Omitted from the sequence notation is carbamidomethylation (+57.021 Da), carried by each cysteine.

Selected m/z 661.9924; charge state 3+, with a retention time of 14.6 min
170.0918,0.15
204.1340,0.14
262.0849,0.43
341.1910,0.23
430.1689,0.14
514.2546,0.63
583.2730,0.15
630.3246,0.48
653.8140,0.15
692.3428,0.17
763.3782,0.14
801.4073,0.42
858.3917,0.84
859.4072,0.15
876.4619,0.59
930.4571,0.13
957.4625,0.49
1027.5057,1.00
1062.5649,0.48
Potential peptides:
- KAGAGEASADVPEGEENKPK	fairly confident, 90%
Modifications: none; Molecular formula: C82H134N24O33; Theoretical neutral mass: 1982.9545 Da; Share of listed intensity explained: 53%; Neutral mass: 1982.955 Da; Stretches of unproven order: K1-E6, A7-D10, G14-K20
Peaks accounted for: b6 (514.2546) | b13-H2O++ (583.2730) | y7 (801.4073) | b10 (858.3917) | y8 (930.4571) | b11 (957.4625) | y9 (1027.5057)

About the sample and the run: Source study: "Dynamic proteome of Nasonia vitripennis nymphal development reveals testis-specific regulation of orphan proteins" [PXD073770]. The sample was sourced from Nasonia vitripennis. Proteins were subjected to digestion with trypsin. Mass spectrometer used: Q Exactive HF.